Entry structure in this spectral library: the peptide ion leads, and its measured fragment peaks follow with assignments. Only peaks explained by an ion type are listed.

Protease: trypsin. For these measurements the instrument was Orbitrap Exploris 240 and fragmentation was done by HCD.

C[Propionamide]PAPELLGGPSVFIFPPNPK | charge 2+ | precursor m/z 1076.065
226.157 / 16 [y(2)-18] | 227.103 / 103 [internal-PE] | 244.113 / 39 [a(2)]
244.165 / 119 [y(2)] | 272.105 / 157 [b(2)] | 309.155 / 78 [internal-PPN]
340.188 / 139 [internal-PEL] | 341.185 / 17 [y(3)-17] | 343.143 / 740 [b(3)]
358.211 / 16 [y(3)] | 395.193 / 35 [internal-PAPE] | 440.197 / 21 [b(4)]
453.270 / 72 [internal-PELL] | 455.263 / 68 [y(4)] | 508.275 / 50 [internal-PAPEL]
510.291 / 29 [internal-PELLG] | 535.290 / 69 [y(5)-17] | 551.227 / 20 [b(5)-18]
552.313 / 999 [y(5)] | 567.317 / 26 [internal-PELLGG] | 569.241 / 62 [b(5)]
621.362 / 53 [internal-PAPELL] | 654.325 / 70 [a(6)] | 682.322 / 133 [b(6)]
699.385 / 179 [y(6)] | 735.412 / 29 [y(14)(2+)] | 795.402 / 152 [b(7)]
812.465 / 44 [y(7)] | 852.434 / 50 [b(8)] | 905.001 / 145 [y(17)(2+)]
909.438 / 48 [b(9)] | 940.508 / 25 [y(18)(2+)] | 959.533 / 112 [y(8)]
989.046 / 25 [y(19)(2+)] | 1067.065 / 17 [precursor-18(2+)] | 1192.598 / 47 [b(12)]
1242.691 / 172 [y(11)] | 1299.714 / 205 [y(12)] | 1339.661 / 30 [b(13)]
1356.731 / 552 [y(13)] | 1452.768 / 52 [b(14)] | 1469.817 / 290 [y(14)]
1582.899 / 95 [y(15)] | 1599.832 / 85 [b(15)] | 1711.954 / 25 [y(16)]
1791.995 / 23 [y(17)-17] | 1808.999 / 394 [y(17)] | 1880.043 / 65 [y(18)]
Assignment confidence: secure